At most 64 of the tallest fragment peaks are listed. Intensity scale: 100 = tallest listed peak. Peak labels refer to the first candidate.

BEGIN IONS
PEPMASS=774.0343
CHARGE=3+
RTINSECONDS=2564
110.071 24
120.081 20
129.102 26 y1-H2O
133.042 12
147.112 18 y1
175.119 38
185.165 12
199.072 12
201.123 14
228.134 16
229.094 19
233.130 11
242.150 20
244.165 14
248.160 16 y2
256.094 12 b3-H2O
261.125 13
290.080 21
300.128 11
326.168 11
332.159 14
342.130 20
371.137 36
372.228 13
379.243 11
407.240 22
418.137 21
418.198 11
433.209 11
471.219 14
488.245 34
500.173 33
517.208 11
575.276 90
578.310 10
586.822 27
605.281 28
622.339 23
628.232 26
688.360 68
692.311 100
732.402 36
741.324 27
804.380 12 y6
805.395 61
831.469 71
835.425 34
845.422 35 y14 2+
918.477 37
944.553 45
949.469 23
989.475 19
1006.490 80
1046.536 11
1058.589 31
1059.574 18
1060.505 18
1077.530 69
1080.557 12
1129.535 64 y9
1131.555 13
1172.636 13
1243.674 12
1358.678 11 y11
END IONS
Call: N[+0.9840]GTEDLPYATKPIDYYTETK
P(correct): 80%

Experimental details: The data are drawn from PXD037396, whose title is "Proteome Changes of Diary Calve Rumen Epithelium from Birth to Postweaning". The sample was taken from Bos taurus. Conditions of this sample: strain: Holstein; material: rumen epithelium. Cleavage enzyme: trypsin. Precursors were fragmented using HCD; instrument: Q Exactive HF.